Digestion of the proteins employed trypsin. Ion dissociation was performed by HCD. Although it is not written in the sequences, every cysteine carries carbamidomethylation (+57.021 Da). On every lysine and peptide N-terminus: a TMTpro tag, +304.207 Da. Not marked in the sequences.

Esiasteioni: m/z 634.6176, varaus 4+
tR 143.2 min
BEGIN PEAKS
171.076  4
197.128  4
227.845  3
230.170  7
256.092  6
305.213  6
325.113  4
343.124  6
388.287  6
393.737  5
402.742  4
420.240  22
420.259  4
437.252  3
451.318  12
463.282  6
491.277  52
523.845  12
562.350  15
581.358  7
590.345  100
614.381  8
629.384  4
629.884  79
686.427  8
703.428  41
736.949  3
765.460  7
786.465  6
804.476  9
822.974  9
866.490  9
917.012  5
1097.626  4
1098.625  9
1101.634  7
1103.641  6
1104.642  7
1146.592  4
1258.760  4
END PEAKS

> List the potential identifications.
DAVITSN[Deamidated]GTLPDKYK [secure]

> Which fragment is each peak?
305.213: intact tag, 420.240: b1, 420.259: y5+++, 451.318: y1, 463.282: a2, 491.277: b2, 523.845: y3++, 562.350: a3, 581.358: y4++, 590.345: b3, 614.381: y2, 629.884: y5++, 686.427: y6++, 703.428: b4, 736.949: y7++, 765.460: y8++, 786.465: b5-H2O, 804.476: b5, 822.974: y9++, 866.490: y10++, 917.012: y11++, 1146.592: b9-H2O, 1258.760: y5